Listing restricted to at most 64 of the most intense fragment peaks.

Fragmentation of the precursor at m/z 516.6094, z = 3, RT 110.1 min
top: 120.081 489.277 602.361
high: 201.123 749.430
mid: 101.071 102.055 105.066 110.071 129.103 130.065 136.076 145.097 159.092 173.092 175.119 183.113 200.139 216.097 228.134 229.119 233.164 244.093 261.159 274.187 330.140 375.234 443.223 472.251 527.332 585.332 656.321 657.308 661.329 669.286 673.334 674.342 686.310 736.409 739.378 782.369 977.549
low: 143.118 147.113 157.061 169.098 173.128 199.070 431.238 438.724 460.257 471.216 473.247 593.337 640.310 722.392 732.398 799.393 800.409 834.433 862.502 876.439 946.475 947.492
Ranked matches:
1. SQNLQDLFLNTVR | 99%
Chemical formula: C67H110N20O22
Matched intensity: 70%
Cleavages seen: 11 of 12
Order not shown by the fragments: S1-Q2
Matched peaks:
ion	m/z
imm(Q)	101.071
imm(F)	120.081
internal TV-CO	173.128
y1	175.119
internal TV-H2O	183.113
b2-NH3	199.070
internal NL-CO	200.139
internal TV	201.123
b2	216.097
internal NL	228.134
internal DL	229.119
internal LF-CO	233.164
internal QD	244.093
internal LF	261.159
y2	274.187
b3	330.140
y3	375.234
b4	443.223
internal NLQD	471.216
y4-NH3	472.251
y4	489.277
y5-NH3	585.332
y5	602.361
b6-NH3	669.286
b6	686.310
y6-NH3	732.398
y6	749.430
b7-NH3	782.369
b7	799.393
y8	977.549

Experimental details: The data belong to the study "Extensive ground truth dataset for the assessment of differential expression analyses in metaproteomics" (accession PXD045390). The peptides come from proteins digested with trypsin. Fragmentation was carried out by HCD, with Orbitrap Exploris 480 as the instrument.